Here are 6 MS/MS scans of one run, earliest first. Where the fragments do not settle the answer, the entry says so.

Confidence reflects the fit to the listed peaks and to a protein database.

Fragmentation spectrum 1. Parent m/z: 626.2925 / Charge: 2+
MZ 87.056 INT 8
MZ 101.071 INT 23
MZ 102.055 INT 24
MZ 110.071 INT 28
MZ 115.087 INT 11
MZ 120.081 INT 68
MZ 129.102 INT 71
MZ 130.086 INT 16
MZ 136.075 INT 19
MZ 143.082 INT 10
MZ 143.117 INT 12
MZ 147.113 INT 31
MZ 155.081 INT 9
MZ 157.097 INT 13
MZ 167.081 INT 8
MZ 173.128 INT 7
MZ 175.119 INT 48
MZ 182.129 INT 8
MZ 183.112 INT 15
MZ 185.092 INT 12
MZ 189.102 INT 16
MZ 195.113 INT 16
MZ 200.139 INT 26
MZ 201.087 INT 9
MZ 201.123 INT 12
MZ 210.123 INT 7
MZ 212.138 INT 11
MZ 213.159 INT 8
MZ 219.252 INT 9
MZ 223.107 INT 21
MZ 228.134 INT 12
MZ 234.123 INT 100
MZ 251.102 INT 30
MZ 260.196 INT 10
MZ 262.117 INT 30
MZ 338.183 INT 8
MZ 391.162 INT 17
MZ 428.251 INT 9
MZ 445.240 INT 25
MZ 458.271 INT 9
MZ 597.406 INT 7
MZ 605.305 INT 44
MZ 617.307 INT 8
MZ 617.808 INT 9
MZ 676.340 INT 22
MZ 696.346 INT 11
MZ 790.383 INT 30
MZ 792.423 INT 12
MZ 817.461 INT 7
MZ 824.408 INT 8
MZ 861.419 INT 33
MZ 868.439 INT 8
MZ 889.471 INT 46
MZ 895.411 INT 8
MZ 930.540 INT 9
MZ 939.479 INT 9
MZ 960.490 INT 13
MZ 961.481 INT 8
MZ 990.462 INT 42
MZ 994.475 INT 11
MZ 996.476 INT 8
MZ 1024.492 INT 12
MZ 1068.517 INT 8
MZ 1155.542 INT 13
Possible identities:
1) [Carbamidomethyl]-GFEANAPAFDR [0.70]
Ions assigned:
MZ 87.056 INT 8 = a1
MZ 101.071 INT 23 = unknown
MZ 102.055 INT 24 = imm E
MZ 110.071 INT 28 = unknown
MZ 115.087 INT 11 = unknown
MZ 120.081 INT 68 = imm F
MZ 129.102 INT 71 = unknown
MZ 130.086 INT 16 = unknown
MZ 136.075 INT 19 = unknown
MZ 143.082 INT 10 = unknown
MZ 143.117 INT 12 = unknown
MZ 147.113 INT 31 = unknown
MZ 155.081 INT 9 = unknown
MZ 157.097 INT 13 = unknown
MZ 167.081 INT 8 = unknown
MZ 173.128 INT 7 = unknown
MZ 175.119 INT 48 = y1
MZ 182.129 INT 8 = unknown
MZ 183.112 INT 15 = unknown
MZ 185.092 INT 12 = unknown
MZ 189.102 INT 16 = unknown
MZ 195.113 INT 16 = unknown
MZ 200.139 INT 26 = unknown
MZ 201.087 INT 9 = unknown
MZ 201.123 INT 12 = unknown
MZ 210.123 INT 7 = unknown
MZ 212.138 INT 11 = unknown
MZ 213.159 INT 8 = unknown
MZ 219.252 INT 9 = unknown
MZ 223.107 INT 21 = unknown
MZ 228.134 INT 12 = unknown
MZ 234.123 INT 100 = a2
MZ 251.102 INT 30 = unknown
MZ 260.196 INT 10 = unknown
MZ 262.117 INT 30 = b2
MZ 338.183 INT 8 = unknown
MZ 391.162 INT 17 = b3
MZ 428.251 INT 9 = unknown
MZ 445.240 INT 25 = unknown
MZ 458.271 INT 9 = unknown
MZ 597.406 INT 7 = unknown
MZ 605.305 INT 44 = y5
MZ 617.307 INT 8 = unknown
MZ 617.808 INT 9 = unknown
MZ 676.340 INT 22 = y6
MZ 696.346 INT 11 = unknown
MZ 790.383 INT 30 = y7
MZ 792.423 INT 12 = unknown
MZ 817.461 INT 7 = unknown
MZ 824.408 INT 8 = unknown
MZ 861.419 INT 33 = y8
MZ 868.439 INT 8 = unknown
MZ 889.471 INT 46 = unknown
MZ 895.411 INT 8 = unknown
MZ 930.540 INT 9 = unknown
MZ 939.479 INT 9 = unknown
MZ 960.490 INT 13 = unknown
MZ 961.481 INT 8 = unknown
MZ 990.462 INT 42 = y9
MZ 994.475 INT 11 = unknown
MZ 996.476 INT 8 = unknown
MZ 1024.492 INT 12 = unknown
MZ 1068.517 INT 8 = unknown
MZ 1155.542 INT 13 = unknown

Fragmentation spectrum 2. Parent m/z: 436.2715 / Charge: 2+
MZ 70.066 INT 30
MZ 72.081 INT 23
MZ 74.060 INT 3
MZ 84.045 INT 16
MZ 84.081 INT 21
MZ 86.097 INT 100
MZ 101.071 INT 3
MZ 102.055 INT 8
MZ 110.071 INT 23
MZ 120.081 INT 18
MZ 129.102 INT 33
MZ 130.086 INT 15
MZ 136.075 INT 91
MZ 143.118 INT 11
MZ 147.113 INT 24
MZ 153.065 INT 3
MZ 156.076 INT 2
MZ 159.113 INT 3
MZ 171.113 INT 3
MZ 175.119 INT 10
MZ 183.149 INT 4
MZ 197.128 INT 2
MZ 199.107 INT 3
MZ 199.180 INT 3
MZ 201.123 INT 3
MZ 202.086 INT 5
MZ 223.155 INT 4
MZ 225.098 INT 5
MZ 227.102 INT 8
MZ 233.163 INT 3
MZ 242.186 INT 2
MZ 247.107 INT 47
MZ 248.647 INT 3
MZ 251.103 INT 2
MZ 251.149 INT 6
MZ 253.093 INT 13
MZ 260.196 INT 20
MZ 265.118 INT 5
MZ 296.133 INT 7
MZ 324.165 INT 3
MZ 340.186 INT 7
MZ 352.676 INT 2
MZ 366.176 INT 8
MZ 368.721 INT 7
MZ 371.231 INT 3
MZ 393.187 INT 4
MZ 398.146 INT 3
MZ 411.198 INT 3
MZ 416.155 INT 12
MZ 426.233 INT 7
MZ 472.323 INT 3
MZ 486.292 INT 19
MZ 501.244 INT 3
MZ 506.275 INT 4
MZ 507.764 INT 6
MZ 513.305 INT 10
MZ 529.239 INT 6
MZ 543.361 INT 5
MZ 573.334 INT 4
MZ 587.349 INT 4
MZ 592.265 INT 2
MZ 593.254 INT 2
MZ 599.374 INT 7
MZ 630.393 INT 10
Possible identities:
1) AGLSAALLR [0.65]
Ions assigned:
MZ 70.066 INT 30 = unknown
MZ 72.081 INT 23 = unknown
MZ 74.060 INT 3 = unknown
MZ 84.045 INT 16 = unknown
MZ 84.081 INT 21 = unknown
MZ 86.097 INT 100 = imm L/I
MZ 101.071 INT 3 = a2
MZ 102.055 INT 8 = unknown
MZ 110.071 INT 23 = unknown
MZ 120.081 INT 18 = unknown
MZ 129.102 INT 33 = unknown
MZ 130.086 INT 15 = unknown
MZ 136.075 INT 91 = unknown
MZ 143.118 INT 11 = unknown
MZ 147.113 INT 24 = unknown
MZ 153.065 INT 3 = unknown
MZ 156.076 INT 2 = unknown
MZ 159.113 INT 3 = unknown
MZ 171.113 INT 3 = unknown
MZ 175.119 INT 10 = y1
MZ 183.149 INT 4 = unknown
MZ 197.128 INT 2 = unknown
MZ 199.107 INT 3 = unknown
MZ 199.180 INT 3 = unknown
MZ 201.123 INT 3 = unknown
MZ 202.086 INT 5 = unknown
MZ 223.155 INT 4 = unknown
MZ 225.098 INT 5 = unknown
MZ 227.102 INT 8 = unknown
MZ 233.163 INT 3 = unknown
MZ 242.186 INT 2 = unknown
MZ 247.107 INT 47 = unknown
MZ 248.647 INT 3 = unknown
MZ 251.103 INT 2 = unknown
MZ 251.149 INT 6 = unknown
MZ 253.093 INT 13 = unknown
MZ 260.196 INT 20 = unknown
MZ 265.118 INT 5 = unknown
MZ 296.133 INT 7 = unknown
MZ 324.165 INT 3 = unknown
MZ 340.186 INT 7 = unknown
MZ 352.676 INT 2 = unknown
MZ 366.176 INT 8 = unknown
MZ 368.721 INT 7 = unknown
MZ 371.231 INT 3 = unknown
MZ 393.187 INT 4 = unknown
MZ 398.146 INT 3 = unknown
MZ 411.198 INT 3 = unknown
MZ 416.155 INT 12 = unknown
MZ 426.233 INT 7 = unknown
MZ 472.323 INT 3 = y4
MZ 486.292 INT 19 = unknown
MZ 501.244 INT 3 = unknown
MZ 506.275 INT 4 = unknown
MZ 507.764 INT 6 = unknown
MZ 513.305 INT 10 = unknown
MZ 529.239 INT 6 = unknown
MZ 543.361 INT 5 = y5
MZ 573.334 INT 4 = unknown
MZ 587.349 INT 4 = unknown
MZ 592.265 INT 2 = unknown
MZ 593.254 INT 2 = unknown
MZ 599.374 INT 7 = unknown
MZ 630.393 INT 10 = y6

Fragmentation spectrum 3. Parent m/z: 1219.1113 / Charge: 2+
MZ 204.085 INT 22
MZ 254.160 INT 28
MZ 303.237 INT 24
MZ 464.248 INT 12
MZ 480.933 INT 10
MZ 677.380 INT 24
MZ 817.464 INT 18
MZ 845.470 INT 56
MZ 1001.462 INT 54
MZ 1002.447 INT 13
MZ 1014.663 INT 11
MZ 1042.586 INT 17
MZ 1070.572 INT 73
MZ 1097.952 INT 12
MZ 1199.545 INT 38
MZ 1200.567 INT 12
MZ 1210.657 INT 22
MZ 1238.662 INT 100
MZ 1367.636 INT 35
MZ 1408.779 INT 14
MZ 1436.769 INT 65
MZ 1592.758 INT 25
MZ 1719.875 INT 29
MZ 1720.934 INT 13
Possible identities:
1) RPPPASAPAPQPAPTPSVGSSFFSS [0.90]
Mods: none | Intensity explained: 73% | Bond coverage: 6 of 24 | Specificity: one end was not made by the enzyme
Ions assigned:
MZ 204.085 INT 22 = unknown
MZ 254.160 INT 28 = b2
MZ 303.237 INT 24 = unknown
MZ 464.248 INT 12 = PAPTP internal
MZ 480.933 INT 10 = unknown
MZ 677.380 INT 24 = b7
MZ 817.464 INT 18 = a9
MZ 845.470 INT 56 = b9
MZ 1001.462 INT 54 = y10
MZ 1002.447 INT 13 = unknown
MZ 1014.663 INT 11 = unknown
MZ 1042.586 INT 17 = unknown
MZ 1070.572 INT 73 = b11
MZ 1097.952 INT 12 = unknown
MZ 1199.545 INT 38 = y12
MZ 1200.567 INT 12 = unknown
MZ 1210.657 INT 22 = unknown
MZ 1238.662 INT 100 = b13
MZ 1367.636 INT 35 = y14
MZ 1408.779 INT 14 = unknown
MZ 1436.769 INT 65 = b15
MZ 1592.758 INT 25 = y16
MZ 1719.875 INT 29 = unknown
MZ 1720.934 INT 13 = unknown

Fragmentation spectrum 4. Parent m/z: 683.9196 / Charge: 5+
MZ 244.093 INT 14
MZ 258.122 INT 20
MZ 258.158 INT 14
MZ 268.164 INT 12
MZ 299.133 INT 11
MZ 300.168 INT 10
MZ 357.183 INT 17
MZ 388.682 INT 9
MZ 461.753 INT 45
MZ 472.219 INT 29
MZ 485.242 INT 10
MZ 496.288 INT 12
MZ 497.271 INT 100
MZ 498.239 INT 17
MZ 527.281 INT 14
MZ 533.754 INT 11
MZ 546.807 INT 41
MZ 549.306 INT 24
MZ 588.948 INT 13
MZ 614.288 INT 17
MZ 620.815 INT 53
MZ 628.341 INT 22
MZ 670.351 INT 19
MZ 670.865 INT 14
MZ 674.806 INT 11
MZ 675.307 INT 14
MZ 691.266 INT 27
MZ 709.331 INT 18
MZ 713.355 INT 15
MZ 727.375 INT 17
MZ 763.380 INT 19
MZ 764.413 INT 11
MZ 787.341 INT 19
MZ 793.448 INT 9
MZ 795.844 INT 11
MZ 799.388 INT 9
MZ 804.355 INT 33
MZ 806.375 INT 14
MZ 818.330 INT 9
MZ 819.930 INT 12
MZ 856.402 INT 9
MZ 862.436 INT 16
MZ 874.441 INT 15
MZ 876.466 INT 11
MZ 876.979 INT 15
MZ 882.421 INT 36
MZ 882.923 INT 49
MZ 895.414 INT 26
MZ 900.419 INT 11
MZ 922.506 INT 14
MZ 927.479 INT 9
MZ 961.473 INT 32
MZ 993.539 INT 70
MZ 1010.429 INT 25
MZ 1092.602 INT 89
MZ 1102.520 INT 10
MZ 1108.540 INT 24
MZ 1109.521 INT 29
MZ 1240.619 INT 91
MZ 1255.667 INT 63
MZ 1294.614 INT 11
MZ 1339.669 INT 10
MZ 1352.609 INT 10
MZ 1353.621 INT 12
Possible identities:
1) SAC[Carbamidomethyl]KEDIPSEKSEEITTGSAWFSFLESHNK selected as M+1 [0.90]
Mods: carbamidomethylation on C3 | Intensity explained: 16% | Bond coverage: 11 of 29
Ions assigned:
MZ 244.093 INT 14 = unknown
MZ 258.122 INT 20 = unknown
MZ 258.158 INT 14 = unknown
MZ 268.164 INT 12 = unknown
MZ 299.133 INT 11 = y5-NH3 2+
MZ 300.168 INT 10 = unknown
MZ 357.183 INT 17 = unknown
MZ 388.682 INT 9 = unknown
MZ 461.753 INT 45 = unknown
MZ 472.219 INT 29 = unknown
MZ 485.242 INT 10 = y4
MZ 496.288 INT 12 = unknown
MZ 497.271 INT 100 = unknown
MZ 498.239 INT 17 = unknown
MZ 527.281 INT 14 = unknown
MZ 533.754 INT 11 = unknown
MZ 546.807 INT 41 = unknown
MZ 549.306 INT 24 = unknown
MZ 588.948 INT 13 = unknown
MZ 614.288 INT 17 = y5
MZ 620.815 INT 53 = unknown
MZ 628.341 INT 22 = unknown
MZ 670.351 INT 19 = unknown
MZ 670.865 INT 14 = unknown
MZ 674.806 INT 11 = unknown
MZ 675.307 INT 14 = unknown
MZ 691.266 INT 27 = b6
MZ 709.331 INT 18 = unknown
MZ 713.355 INT 15 = unknown
MZ 727.375 INT 17 = y6
MZ 763.380 INT 19 = unknown
MZ 764.413 INT 11 = unknown
MZ 787.341 INT 19 = b7-NH3
MZ 793.448 INT 9 = unknown
MZ 795.844 INT 11 = b14 2+
MZ 799.388 INT 9 = unknown
MZ 804.355 INT 33 = b7
MZ 806.375 INT 14 = unknown
MZ 818.330 INT 9 = unknown
MZ 819.930 INT 12 = unknown
MZ 856.402 INT 9 = y15 2+
MZ 862.436 INT 16 = unknown
MZ 874.441 INT 15 = y7
MZ 876.466 INT 11 = unknown
MZ 876.979 INT 15 = unknown
MZ 882.421 INT 36 = unknown
MZ 882.923 INT 49 = unknown
MZ 895.414 INT 26 = unknown
MZ 900.419 INT 11 = unknown
MZ 922.506 INT 14 = unknown
MZ 927.479 INT 9 = unknown
MZ 961.473 INT 32 = y8
MZ 993.539 INT 70 = unknown
MZ 1010.429 INT 25 = unknown
MZ 1092.602 INT 89 = unknown
MZ 1102.520 INT 10 = unknown
MZ 1108.540 INT 24 = y9
MZ 1109.521 INT 29 = unknown
MZ 1240.619 INT 91 = unknown
MZ 1255.667 INT 63 = unknown
MZ 1294.614 INT 11 = y10
MZ 1339.669 INT 10 = unknown
MZ 1352.609 INT 10 = unknown
MZ 1353.621 INT 12 = unknown

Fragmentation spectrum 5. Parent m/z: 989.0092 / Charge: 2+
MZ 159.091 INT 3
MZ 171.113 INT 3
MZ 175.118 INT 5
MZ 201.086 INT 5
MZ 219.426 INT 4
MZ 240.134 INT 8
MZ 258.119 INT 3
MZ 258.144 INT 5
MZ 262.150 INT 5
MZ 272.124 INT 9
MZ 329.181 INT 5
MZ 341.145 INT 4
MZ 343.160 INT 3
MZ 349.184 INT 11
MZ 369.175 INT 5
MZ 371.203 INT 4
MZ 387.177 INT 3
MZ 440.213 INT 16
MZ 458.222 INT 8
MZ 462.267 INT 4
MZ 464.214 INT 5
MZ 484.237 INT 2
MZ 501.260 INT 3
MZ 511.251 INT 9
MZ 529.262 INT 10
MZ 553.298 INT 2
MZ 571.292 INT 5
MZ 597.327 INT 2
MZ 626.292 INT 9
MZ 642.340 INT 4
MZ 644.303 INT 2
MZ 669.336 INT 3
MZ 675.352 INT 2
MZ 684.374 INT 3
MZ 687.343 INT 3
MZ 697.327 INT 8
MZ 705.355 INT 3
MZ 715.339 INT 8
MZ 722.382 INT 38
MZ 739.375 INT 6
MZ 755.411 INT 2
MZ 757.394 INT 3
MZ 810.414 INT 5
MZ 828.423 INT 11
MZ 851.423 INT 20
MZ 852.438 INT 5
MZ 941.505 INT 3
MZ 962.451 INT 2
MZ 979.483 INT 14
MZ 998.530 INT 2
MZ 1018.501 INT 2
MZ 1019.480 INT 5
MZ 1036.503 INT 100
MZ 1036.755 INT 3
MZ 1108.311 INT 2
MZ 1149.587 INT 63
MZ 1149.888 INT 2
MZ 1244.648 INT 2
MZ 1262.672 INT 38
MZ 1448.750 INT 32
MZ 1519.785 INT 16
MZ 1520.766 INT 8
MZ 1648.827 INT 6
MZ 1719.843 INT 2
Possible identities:
1) ASVAEAWLLGQEPYLSSR [0.99]
Mods: none | Intensity explained: 82% | Bond coverage: 14 of 17 | Specificity: one end was not made by the enzyme
Ions assigned:
MZ 159.091 INT 3 = imm W
MZ 171.113 INT 3 = VA internal
MZ 175.118 INT 5 = y1
MZ 201.086 INT 5 = AE internal
MZ 219.426 INT 4 = unknown
MZ 240.134 INT 8 = b3-H2O
MZ 258.119 INT 3 = unknown
MZ 258.144 INT 5 = b3
MZ 262.150 INT 5 = y2
MZ 272.124 INT 9 = AEA internal
MZ 329.181 INT 5 = b4
MZ 341.145 INT 4 = unknown
MZ 343.160 INT 3 = unknown
MZ 349.184 INT 11 = y3
MZ 369.175 INT 5 = unknown
MZ 371.203 INT 4 = unknown
MZ 387.177 INT 3 = unknown
MZ 440.213 INT 16 = b5-H2O
MZ 458.222 INT 8 = b5
MZ 462.267 INT 4 = y4
MZ 464.214 INT 5 = unknown
MZ 484.237 INT 2 = unknown
MZ 501.260 INT 3 = unknown
MZ 511.251 INT 9 = b6-H2O
MZ 529.262 INT 10 = b6
MZ 553.298 INT 2 = unknown
MZ 571.292 INT 5 = unknown
MZ 597.327 INT 2 = unknown
MZ 626.292 INT 9 = unknown
MZ 642.340 INT 4 = unknown
MZ 644.303 INT 2 = unknown
MZ 669.336 INT 3 = unknown
MZ 675.352 INT 2 = unknown
MZ 684.374 INT 3 = unknown
MZ 687.343 INT 3 = a7
MZ 697.327 INT 8 = b7-H2O
MZ 705.355 INT 3 = y6-NH3
MZ 715.339 INT 8 = b7
MZ 722.382 INT 38 = y6
MZ 739.375 INT 6 = unknown
MZ 755.411 INT 2 = unknown
MZ 757.394 INT 3 = unknown
MZ 810.414 INT 5 = b8-H2O
MZ 828.423 INT 11 = b8
MZ 851.423 INT 20 = y7
MZ 852.438 INT 5 = unknown
MZ 941.505 INT 3 = b9
MZ 962.451 INT 2 = y8-NH3
MZ 979.483 INT 14 = y8
MZ 998.530 INT 2 = b10
MZ 1018.501 INT 2 = y9-H2O
MZ 1019.480 INT 5 = y9-NH3
MZ 1036.503 INT 100 = y9
MZ 1036.755 INT 3 = unknown
MZ 1108.311 INT 2 = unknown
MZ 1149.587 INT 63 = y10
MZ 1149.888 INT 2 = unknown
MZ 1244.648 INT 2 = unknown
MZ 1262.672 INT 38 = y11
MZ 1448.750 INT 32 = y12
MZ 1519.785 INT 16 = y13
MZ 1520.766 INT 8 = unknown
MZ 1648.827 INT 6 = y14
MZ 1719.843 INT 2 = unknown

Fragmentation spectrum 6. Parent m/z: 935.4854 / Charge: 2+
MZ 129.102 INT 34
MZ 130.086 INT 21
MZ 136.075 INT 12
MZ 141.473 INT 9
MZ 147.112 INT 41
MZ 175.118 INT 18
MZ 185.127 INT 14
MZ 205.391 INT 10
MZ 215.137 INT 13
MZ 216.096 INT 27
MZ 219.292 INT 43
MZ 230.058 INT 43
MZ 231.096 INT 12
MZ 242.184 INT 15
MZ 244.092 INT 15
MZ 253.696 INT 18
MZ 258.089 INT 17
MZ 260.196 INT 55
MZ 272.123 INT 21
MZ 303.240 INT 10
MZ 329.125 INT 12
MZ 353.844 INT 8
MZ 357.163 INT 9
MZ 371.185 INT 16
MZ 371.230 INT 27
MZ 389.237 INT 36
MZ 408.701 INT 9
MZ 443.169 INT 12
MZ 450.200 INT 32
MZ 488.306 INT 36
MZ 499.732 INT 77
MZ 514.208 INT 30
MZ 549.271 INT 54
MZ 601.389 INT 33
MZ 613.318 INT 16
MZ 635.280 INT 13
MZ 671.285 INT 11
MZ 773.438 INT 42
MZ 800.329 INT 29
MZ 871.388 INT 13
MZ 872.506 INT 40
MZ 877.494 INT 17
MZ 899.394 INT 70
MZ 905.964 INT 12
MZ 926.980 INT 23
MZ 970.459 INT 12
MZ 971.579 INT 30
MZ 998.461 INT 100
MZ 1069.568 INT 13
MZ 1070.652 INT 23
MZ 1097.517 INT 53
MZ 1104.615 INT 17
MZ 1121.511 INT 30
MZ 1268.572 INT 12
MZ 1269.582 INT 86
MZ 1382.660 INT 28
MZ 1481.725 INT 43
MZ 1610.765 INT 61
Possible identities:
1) M[Oxidation]QVNAE[Dehydrated]EVVVGDLVEIK [0.40]
2) M[Oxidation]QVNAEE[Dehydrated]VVVGDLVEIK [0.25]
The site of the modification is ambiguous.
Ions assigned (top candidate):
MZ 129.102 INT 34 = y1-H2O
MZ 130.086 INT 21 = y1-NH3
MZ 136.075 INT 12 = unknown
MZ 141.473 INT 9 = unknown
MZ 147.112 INT 41 = y1
MZ 175.118 INT 18 = unknown
MZ 185.127 INT 14 = unknown
MZ 205.391 INT 10 = unknown
MZ 215.137 INT 13 = unknown
MZ 216.096 INT 27 = unknown
MZ 219.292 INT 43 = unknown
MZ 230.058 INT 43 = unknown
MZ 231.096 INT 12 = unknown
MZ 242.184 INT 15 = y2-H2O
MZ 244.092 INT 15 = unknown
MZ 253.696 INT 18 = unknown
MZ 258.089 INT 17 = b2-H2O
MZ 260.196 INT 55 = y2
MZ 272.123 INT 21 = VGD internal
MZ 303.240 INT 10 = unknown
MZ 329.125 INT 12 = unknown
MZ 353.844 INT 8 = unknown
MZ 357.163 INT 9 = b3-H2O
MZ 371.185 INT 16 = unknown
MZ 371.230 INT 27 = y3-H2O
MZ 389.237 INT 36 = y3
MZ 408.701 INT 9 = unknown
MZ 443.169 INT 12 = unknown
MZ 450.200 INT 32 = unknown
MZ 488.306 INT 36 = y4
MZ 499.732 INT 77 = unknown
MZ 514.208 INT 30 = unknown
MZ 549.271 INT 54 = unknown
MZ 601.389 INT 33 = y5
MZ 613.318 INT 16 = unknown
MZ 635.280 INT 13 = unknown
MZ 671.285 INT 11 = b6
MZ 773.438 INT 42 = y7
MZ 800.329 INT 29 = b7
MZ 871.388 INT 13 = unknown
MZ 872.506 INT 40 = y8
MZ 877.494 INT 17 = unknown
MZ 899.394 INT 70 = b8
MZ 905.964 INT 12 = unknown
MZ 926.980 INT 23 = precursor-NH3 2+
MZ 970.459 INT 12 = a9
MZ 971.579 INT 30 = y9
MZ 998.461 INT 100 = b9
MZ 1069.568 INT 13 = unknown
MZ 1070.652 INT 23 = y10
MZ 1097.517 INT 53 = b10
MZ 1104.615 INT 17 = unknown
MZ 1121.511 INT 30 = unknown
MZ 1268.572 INT 12 = unknown
MZ 1269.582 INT 86 = b12
MZ 1382.660 INT 28 = b13
MZ 1481.725 INT 43 = b14
MZ 1610.765 INT 61 = b15

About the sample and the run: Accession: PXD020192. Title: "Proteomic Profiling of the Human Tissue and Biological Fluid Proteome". Sample origin: Homo sapiens. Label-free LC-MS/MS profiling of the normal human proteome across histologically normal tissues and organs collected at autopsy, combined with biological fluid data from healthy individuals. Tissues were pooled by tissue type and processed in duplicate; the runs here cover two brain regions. Recorded for this sample: material: frontal cortex; clinical group: normal. The sample was digested using trypsin. The fragmentation method was HCD, and the measurements were made on Q Exactive HF.